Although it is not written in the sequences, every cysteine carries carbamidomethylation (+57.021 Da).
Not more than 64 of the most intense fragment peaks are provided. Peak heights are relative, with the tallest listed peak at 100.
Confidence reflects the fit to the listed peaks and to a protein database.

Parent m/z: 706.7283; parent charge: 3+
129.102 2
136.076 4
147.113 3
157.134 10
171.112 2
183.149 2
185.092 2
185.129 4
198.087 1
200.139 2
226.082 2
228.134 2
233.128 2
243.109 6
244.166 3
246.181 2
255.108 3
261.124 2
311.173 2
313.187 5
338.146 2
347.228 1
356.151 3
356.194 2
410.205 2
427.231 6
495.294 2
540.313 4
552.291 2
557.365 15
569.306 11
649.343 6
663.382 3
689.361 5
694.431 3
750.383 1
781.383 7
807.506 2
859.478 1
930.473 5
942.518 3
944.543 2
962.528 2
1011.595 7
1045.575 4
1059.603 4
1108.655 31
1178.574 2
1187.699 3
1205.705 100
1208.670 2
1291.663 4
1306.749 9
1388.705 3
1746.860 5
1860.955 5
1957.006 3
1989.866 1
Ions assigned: 147.113 y1 +K | 246.181 y2 +V | 347.228 y3 +T | 557.365 y5 +PL | 694.431 y6 +H | 807.506 y7 +L | 1011.595 y9 +GF | 1108.655 y10 +P | 1205.705 y11 +P | 1306.749 y12 +T | 185.129 b2 +AI | 313.187 b3 +Q | 427.231 b4 +N | 540.313 b5 +I | 129.102 y1-18 | 1187.699 y11-18 | 410.205 b4-17 | 157.134 a2 | 200.139 internal NI-28 | 228.134 internal NI | 243.109 internal QN | 356.194 internal IQN | 552.291 internal PGFLH | 649.343 internal PPGFLH
Match: AIQNINGTTPPGFLHPLTVK
ID confidence: 99%
Calculated mass: 2117.1633 Da; Share of listed intensity explained: 69%; Bonds covered: 14 of 19; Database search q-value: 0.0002; Stretches of unproven order: A1-I2, N6-T8, G12-F13, P16-L17

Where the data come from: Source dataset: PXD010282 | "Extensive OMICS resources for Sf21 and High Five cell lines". Species listed for the study: Spodoptera frugiperda and Trichoplusia ni. The digesting enzyme was trypsin. Note that fragments of known charge are reported as if singly charged.